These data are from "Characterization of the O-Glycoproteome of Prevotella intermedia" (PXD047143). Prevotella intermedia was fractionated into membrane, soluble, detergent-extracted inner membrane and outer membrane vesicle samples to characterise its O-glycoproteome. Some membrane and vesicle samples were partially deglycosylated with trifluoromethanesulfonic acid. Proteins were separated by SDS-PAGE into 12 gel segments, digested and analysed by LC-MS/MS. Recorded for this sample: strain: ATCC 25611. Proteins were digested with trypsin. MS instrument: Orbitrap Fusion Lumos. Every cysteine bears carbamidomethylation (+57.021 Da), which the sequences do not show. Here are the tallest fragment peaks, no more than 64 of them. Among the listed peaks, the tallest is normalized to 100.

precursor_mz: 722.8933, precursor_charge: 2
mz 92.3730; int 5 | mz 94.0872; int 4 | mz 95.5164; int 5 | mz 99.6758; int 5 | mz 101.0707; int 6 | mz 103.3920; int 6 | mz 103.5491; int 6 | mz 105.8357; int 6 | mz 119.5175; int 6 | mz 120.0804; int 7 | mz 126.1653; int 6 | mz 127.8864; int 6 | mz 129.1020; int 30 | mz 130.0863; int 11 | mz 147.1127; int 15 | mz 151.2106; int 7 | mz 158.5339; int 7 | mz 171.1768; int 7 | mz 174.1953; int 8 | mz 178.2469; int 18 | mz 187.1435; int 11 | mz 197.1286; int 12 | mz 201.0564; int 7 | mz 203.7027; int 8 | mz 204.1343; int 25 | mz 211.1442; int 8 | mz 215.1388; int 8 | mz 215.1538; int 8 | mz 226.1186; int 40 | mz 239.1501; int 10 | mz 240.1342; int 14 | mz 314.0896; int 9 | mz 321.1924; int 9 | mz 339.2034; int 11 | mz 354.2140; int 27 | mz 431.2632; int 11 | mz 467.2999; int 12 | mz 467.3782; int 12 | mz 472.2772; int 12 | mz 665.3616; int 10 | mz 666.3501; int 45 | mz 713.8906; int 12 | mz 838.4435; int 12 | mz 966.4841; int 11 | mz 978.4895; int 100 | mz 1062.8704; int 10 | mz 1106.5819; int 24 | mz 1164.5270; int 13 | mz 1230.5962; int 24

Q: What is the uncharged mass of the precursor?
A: In daltons, 1443.772, from (m/z − 1.00728) × 2.

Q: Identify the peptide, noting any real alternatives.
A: LPQKPTDFSGAVGK (firm, 99%)

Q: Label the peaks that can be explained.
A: {"101.0707": "Q immonium", "120.0804": "F immonium", "129.1020": "y1-H2O", "130.0863": "y1-NH3", "147.1127": "y1", "204.1343": "y2", "211.1442": "b2", "226.1186": "int(PQ)", "321.1924": "b3-H2O", "339.2034": "b3", "354.2140": "int(PQK)", "431.2632": "y5", "467.2999": "b4", "665.3616": "y7", "666.3501": "y13²⁺", "713.8906": "precursor-H2O²⁺", "978.4895": "y10", "1106.5819": "y11"}

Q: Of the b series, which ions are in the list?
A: b2, b3 and b4.

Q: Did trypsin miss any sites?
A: Missed sites: 0.

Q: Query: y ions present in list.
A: y1, y2, y5, y7, y10, y11 and y13.